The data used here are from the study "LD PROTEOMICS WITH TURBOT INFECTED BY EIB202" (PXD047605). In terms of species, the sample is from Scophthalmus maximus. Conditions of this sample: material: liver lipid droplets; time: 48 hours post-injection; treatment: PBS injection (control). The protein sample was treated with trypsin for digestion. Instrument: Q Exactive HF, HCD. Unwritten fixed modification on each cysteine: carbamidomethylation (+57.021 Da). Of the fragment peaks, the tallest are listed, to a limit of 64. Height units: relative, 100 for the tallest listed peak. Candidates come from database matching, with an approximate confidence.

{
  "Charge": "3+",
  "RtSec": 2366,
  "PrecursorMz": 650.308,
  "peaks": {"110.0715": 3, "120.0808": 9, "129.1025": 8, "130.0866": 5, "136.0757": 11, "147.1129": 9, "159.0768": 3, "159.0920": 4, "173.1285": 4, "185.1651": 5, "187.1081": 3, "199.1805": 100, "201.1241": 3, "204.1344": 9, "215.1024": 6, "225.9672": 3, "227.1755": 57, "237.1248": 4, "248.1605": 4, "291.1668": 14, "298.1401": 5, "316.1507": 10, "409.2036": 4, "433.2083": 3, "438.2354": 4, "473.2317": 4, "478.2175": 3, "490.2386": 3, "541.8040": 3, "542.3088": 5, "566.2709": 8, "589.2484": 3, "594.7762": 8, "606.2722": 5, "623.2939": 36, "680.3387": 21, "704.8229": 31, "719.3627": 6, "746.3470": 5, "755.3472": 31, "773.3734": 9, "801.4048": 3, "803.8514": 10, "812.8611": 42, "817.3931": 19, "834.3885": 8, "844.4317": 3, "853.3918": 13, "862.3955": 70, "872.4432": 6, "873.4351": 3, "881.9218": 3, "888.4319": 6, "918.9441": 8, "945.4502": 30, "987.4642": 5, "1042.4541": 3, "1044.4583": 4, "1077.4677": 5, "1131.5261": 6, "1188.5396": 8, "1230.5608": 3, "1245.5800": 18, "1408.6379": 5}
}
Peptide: ADFRPWVDQDLQDDTK, probability 90%
Modifications: none; Monoisotopic mass: 1947.8963 Da; Bonds covered: 11 of 15; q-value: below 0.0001; Precursor neutral mass: 1947.902 Da; Stretches of unproven order: A1-D2, F3-R4, P5-W6
Ions assigned: immonium F = 120.08; b6 = 773.37; y1 = 147.11; y7 = 834.39; y1-H2O = 129.10; y6 = 719.36; b7 = 872.44; y5 = 606.27; y9 = 1077.47; b8 = 987.46; y1-NH3 = 130.09; immonium W = 159.09; y2 = 248.16; y4 = 478.22; b4 = 490.24; y14²⁺ = 881.92; y5-NH3 = 589.25; a2 = 159.08; b10 = 1230.56
Probable co-eluting peptide: IIVDTYGGWGAHGGGAFSGK/3 at m/z 650.66, with y2 = 204.13; b2 = 227.18; y3 = 291.17; y4 = 438.24; y8 = 680.34; y9 = 817.39; y10 = 888.43; y11 = 945.45; y12 = 1131.53; y14 = 1245.58; y15 = 1408.64